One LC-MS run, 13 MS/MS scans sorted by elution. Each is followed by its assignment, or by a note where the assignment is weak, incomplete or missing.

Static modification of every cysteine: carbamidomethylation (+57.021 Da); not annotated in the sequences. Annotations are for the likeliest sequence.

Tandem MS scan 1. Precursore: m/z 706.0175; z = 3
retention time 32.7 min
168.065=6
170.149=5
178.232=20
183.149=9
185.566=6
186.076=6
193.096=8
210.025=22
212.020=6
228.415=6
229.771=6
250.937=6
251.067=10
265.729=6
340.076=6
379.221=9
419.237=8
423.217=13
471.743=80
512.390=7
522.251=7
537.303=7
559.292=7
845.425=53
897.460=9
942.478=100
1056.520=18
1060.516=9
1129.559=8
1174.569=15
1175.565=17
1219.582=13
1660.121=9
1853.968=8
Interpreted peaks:
419.237	y3
845.425	y7
423.217	y7++
942.478	y8
471.743	y8++
1056.520	y9
1219.582	y10
897.460	b8
1060.516	b9
1174.569	b10
522.251	b9-NH3++
183.149	a2
1175.565	b10 isotope
Best match: PLKGQQNMYNPPSNQPFR
Posterior probability: 0.90

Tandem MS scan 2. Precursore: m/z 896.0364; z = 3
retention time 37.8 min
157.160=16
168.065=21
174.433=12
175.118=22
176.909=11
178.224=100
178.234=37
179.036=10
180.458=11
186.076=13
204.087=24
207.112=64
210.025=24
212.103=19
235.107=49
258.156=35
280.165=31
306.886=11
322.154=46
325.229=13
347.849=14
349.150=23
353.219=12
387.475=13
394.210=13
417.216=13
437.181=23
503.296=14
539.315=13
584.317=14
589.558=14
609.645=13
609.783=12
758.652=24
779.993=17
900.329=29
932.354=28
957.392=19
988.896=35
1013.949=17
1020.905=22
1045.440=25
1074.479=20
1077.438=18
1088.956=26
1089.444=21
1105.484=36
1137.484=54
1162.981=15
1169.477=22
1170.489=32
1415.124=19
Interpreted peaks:
175.118	y1
322.154	y2
437.181	y3
900.329	y13++
1020.905	y15++
1077.438	y16++
1169.477	y18++
779.993	y18+++
235.107	b2
349.150	b3
258.156	y2-CH4SO
988.896	y15-CH4SO++
1045.440	y16-CH4SO++
1137.484	y18-CH4SO++
207.112	a2
539.315	internal PSLLQ
Best match: YANPSLLQCQQMM[+31.9898]GCCFKDM[+15.9949]R
Posterior probability: 0.20
Lower-ranked matches: YANPSLLQCQQM[+31.9898]MGCCFKDM[+15.9949]R (0.20); another sequence or form (0.60)
Localization is not certain.

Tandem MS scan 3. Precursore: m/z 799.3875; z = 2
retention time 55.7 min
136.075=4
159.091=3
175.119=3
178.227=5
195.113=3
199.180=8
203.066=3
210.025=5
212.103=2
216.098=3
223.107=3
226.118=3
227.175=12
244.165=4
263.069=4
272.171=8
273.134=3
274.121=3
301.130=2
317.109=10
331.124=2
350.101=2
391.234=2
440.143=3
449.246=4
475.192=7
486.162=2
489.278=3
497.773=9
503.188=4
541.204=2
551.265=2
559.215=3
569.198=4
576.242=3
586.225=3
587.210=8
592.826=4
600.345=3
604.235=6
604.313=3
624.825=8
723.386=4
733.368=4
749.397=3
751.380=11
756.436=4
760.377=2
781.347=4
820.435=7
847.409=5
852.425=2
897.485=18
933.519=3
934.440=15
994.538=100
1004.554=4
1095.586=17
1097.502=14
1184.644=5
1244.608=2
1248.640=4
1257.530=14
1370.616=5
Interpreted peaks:
244.165	y2
604.313	y5
897.485	y8
449.246	y8++
994.538	y9
497.773	y9++
1095.586	y10
203.066	b2
317.109	b3
503.188	b4
604.235	b5
486.162	b4-NH3
586.225	b5-H2O
587.210	b5-NH3
475.192	a4
576.242	a5
195.113	internal PP
273.134	internal NW-CO
301.130	internal NW
391.234	internal PPPV
551.265	internal PPPVC
159.091	immonium W
Best match: SDNWTPPPVCSLPK
Posterior probability: 0.99

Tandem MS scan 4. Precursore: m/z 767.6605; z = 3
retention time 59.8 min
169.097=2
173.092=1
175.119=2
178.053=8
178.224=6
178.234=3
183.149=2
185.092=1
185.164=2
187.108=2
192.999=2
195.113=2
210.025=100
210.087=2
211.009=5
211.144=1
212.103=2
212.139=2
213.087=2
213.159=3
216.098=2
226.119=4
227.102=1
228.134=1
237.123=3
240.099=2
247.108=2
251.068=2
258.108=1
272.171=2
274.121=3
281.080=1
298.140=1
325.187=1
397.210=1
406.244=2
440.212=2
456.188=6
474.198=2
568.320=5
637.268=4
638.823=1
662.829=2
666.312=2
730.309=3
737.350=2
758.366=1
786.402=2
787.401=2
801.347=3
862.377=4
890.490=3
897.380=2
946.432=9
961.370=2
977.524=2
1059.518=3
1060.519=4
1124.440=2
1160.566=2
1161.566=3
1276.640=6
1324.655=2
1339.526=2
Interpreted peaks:
397.210	y3
730.309	y6
801.347	y7
961.370	y8
1124.440	y9
1339.526	y11
274.121	b2
637.268	b5
862.377	b7
666.312	y6-CH4SO
737.350	y7-CH4SO
897.380	y8-CH4SO
Best match: LCFTDPQVSQYCAGM[+15.9949]ESYK at M+1
Posterior probability: 0.90

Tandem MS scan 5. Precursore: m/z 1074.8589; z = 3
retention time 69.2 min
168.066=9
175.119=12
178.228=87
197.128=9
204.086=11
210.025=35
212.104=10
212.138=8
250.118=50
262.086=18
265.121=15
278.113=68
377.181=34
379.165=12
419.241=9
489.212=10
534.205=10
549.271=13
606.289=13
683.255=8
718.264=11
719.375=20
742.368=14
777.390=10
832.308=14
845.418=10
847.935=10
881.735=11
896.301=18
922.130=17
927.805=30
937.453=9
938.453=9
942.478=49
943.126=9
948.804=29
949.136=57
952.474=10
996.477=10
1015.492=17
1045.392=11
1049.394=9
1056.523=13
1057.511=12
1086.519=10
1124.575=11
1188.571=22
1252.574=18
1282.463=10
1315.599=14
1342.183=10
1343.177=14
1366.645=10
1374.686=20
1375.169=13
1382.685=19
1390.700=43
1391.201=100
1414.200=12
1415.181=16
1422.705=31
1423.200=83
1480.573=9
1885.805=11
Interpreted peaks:
175.119	y1
419.241	y3
845.418	y7
942.478	y8
1056.523	y9
1423.200	y24++
949.136	y24+++
278.113	b2
377.181	b3
1391.201	y24-CH4SO++
1414.200	y24-H2O++
250.118	a2
Best match: NYVPPSFQRPLKGQQN[+0.9840]M[+15.9949]YNPPSNQPFR at M+1
Posterior probability: 0.45
Lower-ranked matches: NYVPPSFQRPLKGQQNM[+15.9949]YN[+0.9840]PPSNQPFR at M+1 (0.10); NYVPPSFQRPLKGQQ[+0.9840]NM[+15.9949]YNPPSNQPFR at M+1 (0.10); NYVPPSFQRPLKGQ[+0.9840]QNM[+15.9949]YNPPSNQPFR at M+1 (0.10); another sequence or form (0.25)

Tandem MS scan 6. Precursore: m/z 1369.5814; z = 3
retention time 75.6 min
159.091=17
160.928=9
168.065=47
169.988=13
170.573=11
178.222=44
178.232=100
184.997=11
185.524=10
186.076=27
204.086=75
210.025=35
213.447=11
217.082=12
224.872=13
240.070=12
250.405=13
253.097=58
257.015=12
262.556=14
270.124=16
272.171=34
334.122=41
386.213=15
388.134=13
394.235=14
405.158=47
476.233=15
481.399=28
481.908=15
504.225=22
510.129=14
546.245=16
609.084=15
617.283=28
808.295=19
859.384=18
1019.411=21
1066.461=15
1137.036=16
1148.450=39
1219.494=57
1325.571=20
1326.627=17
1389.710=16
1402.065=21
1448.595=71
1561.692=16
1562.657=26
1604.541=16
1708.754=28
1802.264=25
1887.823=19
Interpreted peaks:
272.171	y2
386.213	y3
546.245	y4
617.283	y5
859.384	y7
1019.411	y8
1148.450	y9
1219.494	y10
1448.595	y12
1561.692	y13
1708.754	y14
334.122	b2
405.158	b3
504.225	b4
270.124	b2-CH4SO
476.233	a4
159.091	immonium W
Best match: WM[+15.9949]AVGEVCVQKPYTGCGGN[+0.9840]GNNFLTQAECQNACNPR at M+2
Posterior probability: 0.65
Lower-ranked matches: WM[+15.9949]AVGEVCVQKPYTGCGGNGNN[+0.9840]FLTQAECQNACNPR at M+2 (0.10); WM[+15.9949]AVGEVCVQKPYTGCGGNGN[+0.9840]NFLTQAECQNACNPR at M+2 (0.05); another sequence or form (0.20)

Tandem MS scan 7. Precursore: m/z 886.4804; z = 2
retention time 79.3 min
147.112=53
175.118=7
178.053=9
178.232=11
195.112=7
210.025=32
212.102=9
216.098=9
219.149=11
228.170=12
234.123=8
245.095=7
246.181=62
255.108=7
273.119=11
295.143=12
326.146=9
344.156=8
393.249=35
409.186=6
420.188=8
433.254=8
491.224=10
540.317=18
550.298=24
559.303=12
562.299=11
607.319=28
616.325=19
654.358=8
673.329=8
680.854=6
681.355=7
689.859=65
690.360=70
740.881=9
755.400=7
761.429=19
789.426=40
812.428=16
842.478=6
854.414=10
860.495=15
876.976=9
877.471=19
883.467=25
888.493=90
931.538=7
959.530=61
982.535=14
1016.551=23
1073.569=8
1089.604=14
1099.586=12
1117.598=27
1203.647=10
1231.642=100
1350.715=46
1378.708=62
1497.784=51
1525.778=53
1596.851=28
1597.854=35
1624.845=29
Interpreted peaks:
147.112	y1
246.181	y2
393.249	y3
540.317	y4
654.358	y5
755.400	y6
812.428	y7
883.467	y8
982.535	y9
433.254	b3
562.299	b4
690.360	b5
789.426	b6
888.493	b7
959.530	b8
1016.551	b9
1117.598	b10
559.303	b10++
1231.642	b11
616.325	b11++
1378.708	b12
689.859	b12++
1525.778	b13
1624.845	b14
228.170	y2-H2O
673.329	b5-NH3
1099.586	b10-H2O
550.298	b10-H2O++
607.319	b11-H2O++
680.854	b12-H2O++
761.429	a6
860.495	a7
931.538	a8
1089.604	a10
1203.647	a11
1350.715	a12
1497.784	a13
1596.851	a14
876.976	precursor-H2O++
877.471	precursor-NH3++
216.098	internal TN
255.108	internal GTN-H2O
273.119	internal GTN
295.143	internal FF
344.156	internal AGTN
409.186	internal NFF
420.188	internal GTNF
681.355	b12-H2O++ isotope
1597.854	a14 isotope
Best match: LYREQVVAGTNFFVK at M+1
Posterior probability: 0.99

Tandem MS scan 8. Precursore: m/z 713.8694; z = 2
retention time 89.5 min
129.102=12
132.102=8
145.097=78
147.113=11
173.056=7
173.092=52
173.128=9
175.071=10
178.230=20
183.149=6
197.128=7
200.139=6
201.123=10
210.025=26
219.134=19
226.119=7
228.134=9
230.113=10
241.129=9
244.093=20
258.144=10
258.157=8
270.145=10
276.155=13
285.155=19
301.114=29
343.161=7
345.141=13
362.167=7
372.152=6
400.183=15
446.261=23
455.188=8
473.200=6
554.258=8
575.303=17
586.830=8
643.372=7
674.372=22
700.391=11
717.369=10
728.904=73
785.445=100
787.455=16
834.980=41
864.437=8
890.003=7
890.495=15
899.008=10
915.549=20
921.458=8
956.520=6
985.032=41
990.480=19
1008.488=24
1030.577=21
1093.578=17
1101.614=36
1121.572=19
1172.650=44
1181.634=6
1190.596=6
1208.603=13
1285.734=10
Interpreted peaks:
132.102	y1
219.134	y2
258.157	b2
717.369	b6
864.437	b7
921.458	b8
1008.488	b9
1121.572	b10
1208.603	b11
201.123	y2-H2O
241.129	b2-NH3
990.480	b9-H2O
1190.596	b11-H2O
1093.578	a10
Best match: TRPQFSFGSLSSI
Posterior probability: 0.90

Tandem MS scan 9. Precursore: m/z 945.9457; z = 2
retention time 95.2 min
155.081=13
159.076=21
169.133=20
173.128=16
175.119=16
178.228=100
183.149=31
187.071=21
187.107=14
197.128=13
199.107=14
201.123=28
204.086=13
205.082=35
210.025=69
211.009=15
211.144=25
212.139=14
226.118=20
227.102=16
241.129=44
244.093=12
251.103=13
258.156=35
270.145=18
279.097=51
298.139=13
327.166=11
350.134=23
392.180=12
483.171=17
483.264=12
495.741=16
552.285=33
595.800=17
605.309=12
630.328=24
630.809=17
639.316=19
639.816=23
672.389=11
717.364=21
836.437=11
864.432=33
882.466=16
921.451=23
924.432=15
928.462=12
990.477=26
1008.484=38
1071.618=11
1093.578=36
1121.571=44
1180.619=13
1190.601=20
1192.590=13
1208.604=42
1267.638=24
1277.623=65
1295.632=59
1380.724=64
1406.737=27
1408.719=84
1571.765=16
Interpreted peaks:
205.082	y2
483.171	y4
258.156	b2
483.264	b4
630.328	b5
717.364	b6
864.432	b7
921.451	b8
1008.484	b9
1121.571	b10
1208.604	b11
1295.632	b12
1408.719	b13
1571.765	b14
187.071	y2-H2O
241.129	b2-NH3
990.477	b9-H2O
495.741	b9-H2O++
552.285	b10-H2O++
1190.601	b11-H2O
595.800	b11-H2O++
1277.623	b12-H2O
639.316	b12-H2O++
639.816	b12-NH3++
836.437	a7
1093.578	a10
1267.638	a12
1380.724	a13
173.128	internal SL-CO
201.123	internal SL
226.118	internal PQ
251.103	internal YD-CO
279.097	internal YD
350.134	internal YDA
392.180	internal IYD
Best match: TRPQFSFGSLSSIYDAD
Posterior probability: 0.99

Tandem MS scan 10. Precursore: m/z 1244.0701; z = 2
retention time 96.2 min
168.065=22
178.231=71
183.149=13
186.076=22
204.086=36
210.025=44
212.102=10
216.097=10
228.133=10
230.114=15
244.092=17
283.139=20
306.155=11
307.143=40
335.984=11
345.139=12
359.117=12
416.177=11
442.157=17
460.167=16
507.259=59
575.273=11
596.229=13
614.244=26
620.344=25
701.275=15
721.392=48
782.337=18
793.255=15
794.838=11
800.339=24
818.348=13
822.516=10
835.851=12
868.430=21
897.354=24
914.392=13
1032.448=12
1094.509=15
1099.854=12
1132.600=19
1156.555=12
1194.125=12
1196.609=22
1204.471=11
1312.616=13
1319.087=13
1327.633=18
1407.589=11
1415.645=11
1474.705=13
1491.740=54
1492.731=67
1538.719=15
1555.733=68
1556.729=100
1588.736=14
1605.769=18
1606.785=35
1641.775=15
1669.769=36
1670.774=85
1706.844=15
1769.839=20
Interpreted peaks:
307.143	y2
507.259	y4
620.344	y5
721.392	y6
868.430	y7
1196.609	y10
1327.633	y11
1555.733	y13
1669.769	y14
416.177	b4
818.348	b8
1132.600	y10-CH4SO
1491.740	y13-CH4SO
1538.719	y13-NH3
1605.769	y14-CH4SO
283.139	b3-H2O
614.244	b6-H2O
701.275	b7-H2O
800.339	b8-H2O
914.392	b9-H2O
345.139	internal TQD
359.117	internal QDN[+0.9840]
460.167	internal TQDN[+0.9840]
1556.729	y13 isotope
Best match: ATQDN[+0.9840]TSVNPMMNTLM[+15.9949]TLSLCK
Posterior probability: 0.85
Lower-ranked matches: another sequence or form (0.15)

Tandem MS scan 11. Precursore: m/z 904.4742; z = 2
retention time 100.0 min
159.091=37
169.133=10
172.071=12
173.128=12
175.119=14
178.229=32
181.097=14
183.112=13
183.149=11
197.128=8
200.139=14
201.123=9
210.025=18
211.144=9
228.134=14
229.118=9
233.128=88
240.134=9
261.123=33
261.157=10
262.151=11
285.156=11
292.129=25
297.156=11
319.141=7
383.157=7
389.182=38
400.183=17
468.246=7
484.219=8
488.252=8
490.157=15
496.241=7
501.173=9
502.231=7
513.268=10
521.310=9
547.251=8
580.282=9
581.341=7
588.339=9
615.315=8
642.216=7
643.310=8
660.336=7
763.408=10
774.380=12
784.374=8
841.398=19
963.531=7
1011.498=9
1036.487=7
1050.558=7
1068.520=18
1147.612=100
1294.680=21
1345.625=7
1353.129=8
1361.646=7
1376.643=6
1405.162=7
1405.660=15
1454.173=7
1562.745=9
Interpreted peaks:
261.157	y2
521.310	y4
763.408	y6
963.531	y8
1050.558	y9
1147.612	y10
1294.680	y11
172.071	b2
285.156	b3
400.183	b4
513.268	b5
660.336	b6
383.157	b4-NH3
496.241	b5-NH3
643.310	b6-NH3
Best match: GNLDLFPSSINQFINK at M+1
Posterior probability: 0.99

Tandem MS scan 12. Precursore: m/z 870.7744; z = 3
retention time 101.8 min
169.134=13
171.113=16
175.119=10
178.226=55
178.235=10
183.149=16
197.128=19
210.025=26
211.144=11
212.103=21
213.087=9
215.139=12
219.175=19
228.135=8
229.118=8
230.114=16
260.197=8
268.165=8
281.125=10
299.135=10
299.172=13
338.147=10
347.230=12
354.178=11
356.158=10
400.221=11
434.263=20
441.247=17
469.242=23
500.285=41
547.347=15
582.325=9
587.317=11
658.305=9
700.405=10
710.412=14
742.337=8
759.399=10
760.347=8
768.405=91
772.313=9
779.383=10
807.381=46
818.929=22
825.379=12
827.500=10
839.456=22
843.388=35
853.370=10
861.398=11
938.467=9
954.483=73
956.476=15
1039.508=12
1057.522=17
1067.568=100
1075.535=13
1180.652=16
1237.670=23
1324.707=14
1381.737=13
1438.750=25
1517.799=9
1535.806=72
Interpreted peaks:
260.197	y2
347.230	y3
434.263	y4
547.347	y5
710.412	y6
839.456	y7
954.483	y8
1067.568	y9
1180.652	y10
1237.670	y11
1324.707	y12
1381.737	y13
1438.750	y14
171.113	b2
Best match: GLHTSSDATPTTGGSGIIDEYLSSLK at M+3
Posterior probability: 0.90

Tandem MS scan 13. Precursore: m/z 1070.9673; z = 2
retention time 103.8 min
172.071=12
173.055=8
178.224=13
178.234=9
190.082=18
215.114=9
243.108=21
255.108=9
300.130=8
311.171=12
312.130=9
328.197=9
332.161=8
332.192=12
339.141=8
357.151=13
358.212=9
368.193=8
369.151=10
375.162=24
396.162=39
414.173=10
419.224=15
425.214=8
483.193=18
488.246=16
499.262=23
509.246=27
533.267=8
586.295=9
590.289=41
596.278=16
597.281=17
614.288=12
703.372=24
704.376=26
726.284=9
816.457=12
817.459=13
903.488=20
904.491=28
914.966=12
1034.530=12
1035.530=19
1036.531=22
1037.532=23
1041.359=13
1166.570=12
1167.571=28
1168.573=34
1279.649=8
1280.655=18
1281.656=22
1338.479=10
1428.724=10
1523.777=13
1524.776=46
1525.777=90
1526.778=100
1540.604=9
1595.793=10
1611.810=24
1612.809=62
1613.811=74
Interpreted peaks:
190.082	y2
375.162	y5
488.246	y6
1041.359	b12
1540.604	b17
172.071	y2-H2O
173.055	y2-NH3
243.108	y3-H2O
300.130	y4-H2O
1338.479	b15-H2O
Best match: GSASSGMSGGM[+15.9949]DPMSLALLGGAGN
Posterior probability: 0.35
Lower-ranked matches: GSASSGM[+15.9949]SGGMDPMSLALLGGAGN (0.25); another sequence or form (0.40)
Localization is not certain.

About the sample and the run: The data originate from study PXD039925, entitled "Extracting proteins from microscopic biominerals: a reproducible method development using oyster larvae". Species of origin: Magallana hongkongensis. The proteins underwent trypsin digestion. MS instrument: Orbitrap Fusion Lumos | fragmentation: HCD.